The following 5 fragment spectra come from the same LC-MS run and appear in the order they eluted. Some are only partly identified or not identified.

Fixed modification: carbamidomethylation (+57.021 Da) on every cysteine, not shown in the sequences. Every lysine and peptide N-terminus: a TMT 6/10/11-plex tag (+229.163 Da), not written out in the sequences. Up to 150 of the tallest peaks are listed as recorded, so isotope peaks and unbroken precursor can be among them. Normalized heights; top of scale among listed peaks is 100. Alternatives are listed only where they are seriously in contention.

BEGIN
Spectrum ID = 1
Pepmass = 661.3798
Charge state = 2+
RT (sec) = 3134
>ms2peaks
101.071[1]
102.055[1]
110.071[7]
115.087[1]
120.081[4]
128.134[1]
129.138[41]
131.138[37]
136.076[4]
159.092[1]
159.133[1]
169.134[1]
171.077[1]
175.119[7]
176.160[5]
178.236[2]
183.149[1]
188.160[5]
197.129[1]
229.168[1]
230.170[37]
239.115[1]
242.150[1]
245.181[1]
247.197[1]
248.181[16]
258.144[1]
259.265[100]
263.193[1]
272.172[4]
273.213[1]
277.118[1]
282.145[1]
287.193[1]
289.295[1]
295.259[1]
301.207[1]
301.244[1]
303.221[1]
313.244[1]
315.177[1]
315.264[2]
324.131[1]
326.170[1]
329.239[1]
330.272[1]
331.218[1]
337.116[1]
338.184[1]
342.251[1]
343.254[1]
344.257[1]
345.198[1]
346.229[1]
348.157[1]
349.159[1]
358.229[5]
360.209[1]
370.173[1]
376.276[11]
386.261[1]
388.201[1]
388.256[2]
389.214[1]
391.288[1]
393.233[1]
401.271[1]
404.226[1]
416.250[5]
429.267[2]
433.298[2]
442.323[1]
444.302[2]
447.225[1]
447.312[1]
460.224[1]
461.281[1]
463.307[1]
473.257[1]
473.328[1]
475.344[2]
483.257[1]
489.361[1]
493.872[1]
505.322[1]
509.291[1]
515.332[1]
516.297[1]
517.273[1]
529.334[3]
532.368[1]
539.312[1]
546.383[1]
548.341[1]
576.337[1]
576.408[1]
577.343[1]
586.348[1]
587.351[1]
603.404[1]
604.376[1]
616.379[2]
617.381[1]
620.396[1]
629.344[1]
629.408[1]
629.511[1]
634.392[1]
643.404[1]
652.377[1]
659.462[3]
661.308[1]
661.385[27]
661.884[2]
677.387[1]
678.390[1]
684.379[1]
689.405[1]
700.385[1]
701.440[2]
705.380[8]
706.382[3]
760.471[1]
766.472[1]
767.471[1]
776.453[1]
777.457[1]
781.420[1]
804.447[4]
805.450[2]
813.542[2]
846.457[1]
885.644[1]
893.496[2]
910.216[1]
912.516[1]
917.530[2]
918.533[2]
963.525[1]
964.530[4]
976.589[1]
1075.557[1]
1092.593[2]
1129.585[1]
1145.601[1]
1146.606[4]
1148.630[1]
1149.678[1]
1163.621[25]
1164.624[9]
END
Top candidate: QAFEVLQTR selected as M+1
Estimated probability: 85%
Runners-up: something unlisted, 15%
Peak annotations:
- immonium Q, 101.07
- immonium E, 102.06
- immonium F, 120.08
- reporter, 128.13
- reporter, 129.14
- reporter, 131.14
- y_1, 175.12
- tag ion, 230.17
- b_1, 358.23
- a_2, 401.27
- y_3, 404.23
- b_2, 429.27
- y_8-H2O 2+, 473.26
- a_3, 548.34
- b_3, 576.34
- b_3 M+1, 577.34
- y_5, 616.38
- y_5 M+1, 617.38
- a_4, 677.39
- a_4 M+1, 678.39
- b_4, 705.38
- b_4 M+1, 706.38
- a_5, 776.45
- a_5 M+1, 777.46
- b_5, 804.45
- b_5 M+1, 805.45
- b_6, 917.53
- b_6 M+1, 918.53
- y_8, 963.53
- y_8 M+1, 964.53

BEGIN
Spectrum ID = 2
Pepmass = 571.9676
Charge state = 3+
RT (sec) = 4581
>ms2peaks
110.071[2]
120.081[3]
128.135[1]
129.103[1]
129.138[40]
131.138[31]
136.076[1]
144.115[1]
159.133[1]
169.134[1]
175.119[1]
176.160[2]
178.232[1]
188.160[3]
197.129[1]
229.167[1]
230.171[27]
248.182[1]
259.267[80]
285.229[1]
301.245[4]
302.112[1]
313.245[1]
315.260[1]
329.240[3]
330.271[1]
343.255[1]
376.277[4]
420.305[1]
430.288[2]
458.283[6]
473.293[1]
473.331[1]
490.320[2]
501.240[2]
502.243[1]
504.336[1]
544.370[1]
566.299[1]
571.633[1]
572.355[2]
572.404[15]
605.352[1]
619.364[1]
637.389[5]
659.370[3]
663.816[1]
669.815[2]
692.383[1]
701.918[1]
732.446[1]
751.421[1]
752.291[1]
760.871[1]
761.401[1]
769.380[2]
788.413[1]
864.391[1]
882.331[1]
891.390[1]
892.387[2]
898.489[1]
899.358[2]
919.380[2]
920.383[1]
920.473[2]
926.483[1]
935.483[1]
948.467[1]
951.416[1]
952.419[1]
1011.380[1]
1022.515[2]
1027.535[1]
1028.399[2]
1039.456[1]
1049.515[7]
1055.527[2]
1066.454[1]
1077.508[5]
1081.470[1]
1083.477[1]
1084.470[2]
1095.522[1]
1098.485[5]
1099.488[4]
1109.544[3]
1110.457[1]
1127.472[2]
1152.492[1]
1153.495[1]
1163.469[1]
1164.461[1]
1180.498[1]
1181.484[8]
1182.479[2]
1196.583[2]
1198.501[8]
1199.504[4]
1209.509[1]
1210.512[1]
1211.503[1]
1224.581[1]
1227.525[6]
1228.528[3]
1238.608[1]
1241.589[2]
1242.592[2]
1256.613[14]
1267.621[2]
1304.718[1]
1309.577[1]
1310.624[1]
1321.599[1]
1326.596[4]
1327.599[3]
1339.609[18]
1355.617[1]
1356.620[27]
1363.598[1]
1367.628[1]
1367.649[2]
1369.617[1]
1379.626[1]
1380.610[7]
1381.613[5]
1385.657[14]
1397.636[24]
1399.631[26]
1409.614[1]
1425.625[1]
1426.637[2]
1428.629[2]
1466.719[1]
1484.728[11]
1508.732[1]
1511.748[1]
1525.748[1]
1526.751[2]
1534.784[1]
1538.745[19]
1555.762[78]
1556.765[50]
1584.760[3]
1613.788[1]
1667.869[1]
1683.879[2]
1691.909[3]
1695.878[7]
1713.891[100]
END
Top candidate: VEFSSFEFNK with a sodium ion in place of a proton (+21.982 Da); the site is not settled
Estimated probability: 40%
Runners-up: something unlisted, 60%
Peak annotations:
- immonium F, 120.08
- reporter, 128.14
- reporter, 129.14
- reporter, 131.14
- tag ion, 230.17
- a_1, 301.25
- b_1, 329.24
- y_1, 376.28
- a_2, 430.29
- b_2, 458.28
- y_2-NH3, 473.29
- y_2, 490.32
- prec-NH3 3+, 566.30
- b_3, 605.35
- y_3, 637.39
- b_4, 692.38
- b_5-H2O, 761.40
- y_4, 788.41
- a_6, 898.49
- b_6, 926.48
- y_5, 935.48
- y_6, 1022.52
- a_7, 1049.52
- b_7, 1077.51
- y_7, 1109.54
- a_8, 1196.58
- b_8, 1224.58
- y_8-H2O, 1238.61
- y_8, 1256.61
- b_9-NH3, 1321.60
- y_9-H2O, 1367.65
- y_9, 1385.66
- prec, 1713.89

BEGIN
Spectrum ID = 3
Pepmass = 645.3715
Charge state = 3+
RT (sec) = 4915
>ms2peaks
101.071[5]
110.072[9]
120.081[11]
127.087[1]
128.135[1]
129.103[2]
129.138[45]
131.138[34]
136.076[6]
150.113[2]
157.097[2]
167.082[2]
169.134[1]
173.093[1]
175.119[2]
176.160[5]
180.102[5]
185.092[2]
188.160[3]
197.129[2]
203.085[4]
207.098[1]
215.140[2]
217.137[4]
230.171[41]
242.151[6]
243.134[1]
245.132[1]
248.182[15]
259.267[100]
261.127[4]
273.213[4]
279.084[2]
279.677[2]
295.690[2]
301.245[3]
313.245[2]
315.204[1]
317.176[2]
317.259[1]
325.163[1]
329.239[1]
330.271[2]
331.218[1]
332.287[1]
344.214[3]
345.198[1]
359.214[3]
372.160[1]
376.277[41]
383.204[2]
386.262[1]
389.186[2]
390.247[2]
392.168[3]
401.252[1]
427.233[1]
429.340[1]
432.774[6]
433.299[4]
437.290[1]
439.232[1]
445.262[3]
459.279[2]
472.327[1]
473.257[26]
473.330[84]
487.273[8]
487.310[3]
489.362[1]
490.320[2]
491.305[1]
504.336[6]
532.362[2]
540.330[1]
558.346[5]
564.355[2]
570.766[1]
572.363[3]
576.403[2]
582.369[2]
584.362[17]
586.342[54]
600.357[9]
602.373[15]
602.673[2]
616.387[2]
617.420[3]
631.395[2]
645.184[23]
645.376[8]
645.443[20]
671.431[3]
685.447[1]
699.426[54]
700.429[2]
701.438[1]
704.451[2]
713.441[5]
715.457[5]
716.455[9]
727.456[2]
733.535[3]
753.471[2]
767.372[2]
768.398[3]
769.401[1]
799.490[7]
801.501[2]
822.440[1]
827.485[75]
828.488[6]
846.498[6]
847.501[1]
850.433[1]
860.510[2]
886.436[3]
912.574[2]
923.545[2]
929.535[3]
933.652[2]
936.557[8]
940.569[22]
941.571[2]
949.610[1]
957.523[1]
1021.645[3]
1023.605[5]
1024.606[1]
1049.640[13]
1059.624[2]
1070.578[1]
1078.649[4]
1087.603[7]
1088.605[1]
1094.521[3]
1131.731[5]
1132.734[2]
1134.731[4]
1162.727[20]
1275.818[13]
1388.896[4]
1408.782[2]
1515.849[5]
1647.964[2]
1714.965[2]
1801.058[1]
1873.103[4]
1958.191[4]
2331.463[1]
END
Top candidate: NEILQLM(ox)MIEPK selected as M+1
Estimated probability: 99%
Peak annotations:
- immonium Q, 101.07
- reporter, 128.14
- reporter, 129.14
- reporter, 131.14
- EI-CO internal, 215.14
- MI-CO internal, 217.14
- tag ion, 230.17
- LQ internal, 242.15
- EI internal, 243.13
- MI internal, 245.13
- LM(ox) internal, 261.13
- M(ox)M internal, 279.08
- b_1, 344.21
- y_1, 376.28
- QLM(ox) internal, 389.19
- LM(ox)M internal, 392.17
- a_2, 445.26
- b_2, 473.26
- y_2, 473.33
- a_3, 558.35
- y_3-H2O, 584.36
- b_3, 586.34
- y_3, 602.37
- a_4, 671.43
- b_4, 699.43
- b_4 M+1, 700.43
- b_4 M+2, 701.44
- y_4, 715.46
- y_4 M+1, 716.46
- a_5, 799.49
- b_5, 827.49
- b_5 M+1, 828.49
- y_5, 846.50
- y_5 M+1, 847.50
- a_6, 912.57
- b_6-NH3, 923.55
- y_6-CH4SO, 929.54
- b_6, 940.57
- b_6 M+1, 941.57
- b_7-CH4SO, 1023.61
- b_7-CH4SO M+1, 1024.61
- b_7-NH3, 1070.58
- b_7, 1087.60
- b_7 M+1, 1088.61

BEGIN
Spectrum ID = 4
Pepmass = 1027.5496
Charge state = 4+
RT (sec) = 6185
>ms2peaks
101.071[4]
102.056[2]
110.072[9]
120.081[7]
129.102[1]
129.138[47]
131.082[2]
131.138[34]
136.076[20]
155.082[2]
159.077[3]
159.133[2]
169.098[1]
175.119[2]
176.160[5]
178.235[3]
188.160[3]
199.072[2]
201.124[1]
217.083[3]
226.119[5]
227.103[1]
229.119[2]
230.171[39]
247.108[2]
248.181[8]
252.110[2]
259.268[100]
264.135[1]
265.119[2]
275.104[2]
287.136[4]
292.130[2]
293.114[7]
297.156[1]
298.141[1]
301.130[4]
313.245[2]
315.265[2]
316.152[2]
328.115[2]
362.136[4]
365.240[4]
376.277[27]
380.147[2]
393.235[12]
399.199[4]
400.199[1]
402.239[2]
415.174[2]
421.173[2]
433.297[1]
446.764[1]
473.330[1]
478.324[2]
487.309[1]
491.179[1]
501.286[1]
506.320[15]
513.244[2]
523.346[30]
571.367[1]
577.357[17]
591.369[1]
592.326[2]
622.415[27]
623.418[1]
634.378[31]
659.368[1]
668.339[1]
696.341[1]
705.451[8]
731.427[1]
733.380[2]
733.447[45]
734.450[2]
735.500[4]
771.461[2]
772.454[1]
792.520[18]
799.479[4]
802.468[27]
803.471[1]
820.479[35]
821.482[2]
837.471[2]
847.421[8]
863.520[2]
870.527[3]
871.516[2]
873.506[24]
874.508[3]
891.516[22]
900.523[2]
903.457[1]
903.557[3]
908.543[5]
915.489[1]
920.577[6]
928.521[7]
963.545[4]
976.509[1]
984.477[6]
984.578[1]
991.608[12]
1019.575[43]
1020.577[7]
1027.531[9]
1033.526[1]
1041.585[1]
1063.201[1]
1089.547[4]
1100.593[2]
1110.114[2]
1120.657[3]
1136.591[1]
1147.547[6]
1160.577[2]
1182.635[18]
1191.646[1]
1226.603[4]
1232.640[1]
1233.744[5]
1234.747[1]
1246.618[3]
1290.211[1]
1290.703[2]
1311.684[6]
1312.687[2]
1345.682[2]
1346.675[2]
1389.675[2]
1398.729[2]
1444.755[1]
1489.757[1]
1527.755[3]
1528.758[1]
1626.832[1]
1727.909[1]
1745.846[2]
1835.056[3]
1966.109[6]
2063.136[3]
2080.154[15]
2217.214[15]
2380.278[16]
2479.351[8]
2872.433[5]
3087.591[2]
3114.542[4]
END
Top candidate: YLAGVSAQYESEVVYHNMKEDLEAQGIVFK selected as M+2
Estimated probability: 99%
Peak annotations:
- immonium Q, 101.07
- immonium E, 102.06
- immonium H, 110.07
- immonium F, 120.08
- reporter, 129.14
- SA-CO internal, 131.08
- reporter, 131.14
- immonium Y, 136.08
- SA internal, 159.08
- ES-H2O internal, 199.07
- EV-CO internal, 201.12
- ES internal, 217.08
- EV internal, 229.12
- tag ion, 230.17
- HN internal, 252.11
- QY-CO internal, 264.14
- YE-CO internal, 265.12
- YE-H2O internal, 275.10
- SAQ internal, 287.14
- QY internal, 292.13
- YE internal, 293.11
- SEV-H2O internal, 298.14
- YH internal, 301.13
- SEV internal, 316.15
- YES-H2O internal, 362.14
- a_1, 365.24
- y_1, 376.28
- YES internal, 380.15
- b_1, 393.24
- VYH internal, 400.20
- YHN internal, 415.17
- QYE internal, 421.17
- a_2, 478.32
- KE internal, 487.31
- b_2, 506.32
- y_2, 523.35
- b_3, 577.36
- y_3, 622.42
- y_3 M+1, 623.42
- b_4, 634.38
- a_5, 705.45
- MKED internal, 733.38
- b_5, 733.45
- b_5 M+1, 734.45
- y_4, 735.50
- y_5, 792.52
- b_6-H2O, 802.47
- b_6-H2O M+1, 803.47
- b_6, 820.48
- b_6 M+1, 821.48
- a_7, 863.52
- b_7-H2O, 873.51
- b_7-H2O M+1, 874.51
- b_7, 891.52
- y_6-NH3, 903.56
- y_6, 920.58
- y_7, 991.61
- b_8, 1019.58
- b_8 M+1, 1020.58
- y_15-NH3 2+, 1100.59
- y_8, 1120.66
- b_9, 1182.64
- y_9, 1233.74
- y_9 M+1, 1234.75
- b_10, 1311.68
- b_10 M+1, 1312.69
- b_12, 1527.76
- b_12 M+1, 1528.76
- b_13, 1626.83
- y_13, 1966.11
- y_14-NH3, 2063.14
- y_14, 2080.15
- y_15, 2217.21
- y_16, 2380.28
- y_17, 2479.35
- b_21, 2872.43
- b_23, 3114.54

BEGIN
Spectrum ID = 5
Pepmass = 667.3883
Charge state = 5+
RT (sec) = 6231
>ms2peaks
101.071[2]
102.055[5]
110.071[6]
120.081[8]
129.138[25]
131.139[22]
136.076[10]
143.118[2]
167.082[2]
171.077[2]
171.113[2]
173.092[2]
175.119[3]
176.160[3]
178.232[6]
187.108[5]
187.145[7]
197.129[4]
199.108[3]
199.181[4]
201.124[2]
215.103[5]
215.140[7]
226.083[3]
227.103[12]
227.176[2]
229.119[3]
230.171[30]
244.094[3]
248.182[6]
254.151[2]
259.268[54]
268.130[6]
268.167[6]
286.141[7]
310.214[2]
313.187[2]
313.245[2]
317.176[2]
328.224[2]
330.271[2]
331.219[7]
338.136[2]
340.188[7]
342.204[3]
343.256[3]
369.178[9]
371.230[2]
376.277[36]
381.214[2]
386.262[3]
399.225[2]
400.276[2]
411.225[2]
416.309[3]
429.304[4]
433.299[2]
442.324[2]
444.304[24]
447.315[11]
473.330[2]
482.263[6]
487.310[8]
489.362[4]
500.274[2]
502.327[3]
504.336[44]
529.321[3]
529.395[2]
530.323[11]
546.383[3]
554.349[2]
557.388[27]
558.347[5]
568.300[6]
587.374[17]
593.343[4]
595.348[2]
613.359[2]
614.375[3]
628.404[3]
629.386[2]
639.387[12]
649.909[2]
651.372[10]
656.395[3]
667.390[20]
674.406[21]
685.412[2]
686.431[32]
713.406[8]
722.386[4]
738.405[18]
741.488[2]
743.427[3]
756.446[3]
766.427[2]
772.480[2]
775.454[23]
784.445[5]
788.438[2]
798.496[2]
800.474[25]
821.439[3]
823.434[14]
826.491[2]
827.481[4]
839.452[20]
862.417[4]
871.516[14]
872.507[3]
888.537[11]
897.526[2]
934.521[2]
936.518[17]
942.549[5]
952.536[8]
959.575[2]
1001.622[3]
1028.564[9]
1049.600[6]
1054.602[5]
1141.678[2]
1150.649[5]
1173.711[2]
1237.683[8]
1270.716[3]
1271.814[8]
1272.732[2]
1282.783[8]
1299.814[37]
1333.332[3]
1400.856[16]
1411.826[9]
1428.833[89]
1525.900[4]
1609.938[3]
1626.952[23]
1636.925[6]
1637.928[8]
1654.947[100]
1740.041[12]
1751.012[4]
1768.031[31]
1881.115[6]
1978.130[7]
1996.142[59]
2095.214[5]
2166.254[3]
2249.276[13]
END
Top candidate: TIIENAAKEPEIIDVATLLTSM(ox)GAK selected as M+1
Estimated probability: 99%
Peak annotations:
- immonium E, 102.06
- reporter, 129.14
- reporter, 131.14
- VA-CO internal, 143.12
- VA internal, 171.11
- AT internal, 173.09
- DV-CO internal, 187.11
- TL-CO internal, 187.15
- TL-H2O internal, 197.13
- EP-CO internal, 199.11
- II-CO internal, 199.18
- ID-CO internal, 201.12
- DV internal, 215.10
- TL internal, 215.14
- EN-H2O internal, 226.08
- EP internal, 227.10
- II internal, 227.18
- ID internal, 229.12
- tag ion, 230.17
- EN internal, 244.09
- DVA internal, 286.14
- TLL-H2O internal, 310.21
- TLL internal, 328.22
- b_1, 331.22
- PEI internal, 340.19
- IID internal, 342.20
- y_1, 376.28
- IDVA internal, 399.23
- y_6-H2O 2+, 411.23
- a_2, 416.31
- y_2-H2O, 429.30
- b_2, 444.30
- y_2, 447.32
- y_3-NH3, 487.31
- y_3, 504.34
- a_3, 529.40
- b_3, 557.39
- AKE internal, 558.35
- PEIID internal, 568.30
- y_4-CH4SO, 587.37
- AAKE internal, 629.39
- y_4, 651.37
- y_5-CH4SO, 674.41
- b_4, 686.43
- KEPE internal, 713.41
- y_5, 738.41
- a_5, 772.48
- y_6-CH4SO, 775.45
- b_5, 800.47
- y_6-H2O, 821.44
- y_6, 839.45
- b_6, 871.52
- y_7-CH4SO, 888.54
- y_7-H2O, 934.52
- b_7, 942.55
- y_7, 952.54
- y_8-CH4SO, 1001.62
- y_10-CH4SO, 1173.71
- a_8, 1271.81
- b_8-NH3, 1282.78
- b_8, 1299.81
- b_9-NH3, 1411.83
- b_10, 1525.90
- a_11, 1626.95
- b_11-H2O, 1636.93
- b_11-NH3, 1637.93
- b_11, 1654.95
- a_12, 1740.04
- b_12-NH3, 1751.01
- b_12, 1768.03
- b_13, 1881.12
- b_14-H2O, 1978.13
- b_14, 1996.14
- b_15, 2095.21
- b_16, 2166.25
- b_17-H2O, 2249.28

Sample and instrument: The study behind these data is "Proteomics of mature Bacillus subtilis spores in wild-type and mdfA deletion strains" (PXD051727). Sample from Bacillus subtilis PY79. Recorded for this sample: strain: PY79; material: mature spores; extract: high pH reversed-phase peptide fraction; fraction: 5. Enzyme: trypsin. Instrument used: Orbitrap Fusion.